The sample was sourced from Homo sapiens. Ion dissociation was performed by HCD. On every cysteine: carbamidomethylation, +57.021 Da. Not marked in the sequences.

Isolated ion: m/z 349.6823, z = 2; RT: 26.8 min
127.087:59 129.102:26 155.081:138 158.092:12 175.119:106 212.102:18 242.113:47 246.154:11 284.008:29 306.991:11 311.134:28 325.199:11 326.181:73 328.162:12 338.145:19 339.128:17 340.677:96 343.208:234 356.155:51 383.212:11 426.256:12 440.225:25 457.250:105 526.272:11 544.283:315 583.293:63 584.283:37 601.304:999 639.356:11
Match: PGSNPAR
Conf.: very strong, 99%
Modified residues: none
Chemical formula: C28H47N11O10
Intensity explained: 95%
Bond coverage: 6 of 6
Source protein: Melanoma-associated antigen 4 (MAGEA4, P43358)
Species: Homo sapiens
Stretches of unproven order: none
Fragment ions: {"601.30": "y_6", "544.28": "y_5", "343.21": "y_3", "155.08": "b_2", "175.12": "y_1", "457.25": "y_4", "340.68": "precursor-H2O^2", "326.18": "y_3-NH3", "583.29": "y_6-H2O", "127.09": "a_2", "356.16": "b_4", "242.11": "b_3", "584.28": "y_6-NH3", "440.23": "y_4-NH3", "338.15": "b_4-H2O", "212.10": "int NP", "339.13": "b_4-NH3", "158.09": "y_1-NH3", "328.16": "a_4", "325.20": "y_3-H2O", "526.27": "y_5-H2O", "246.15": "y_2"}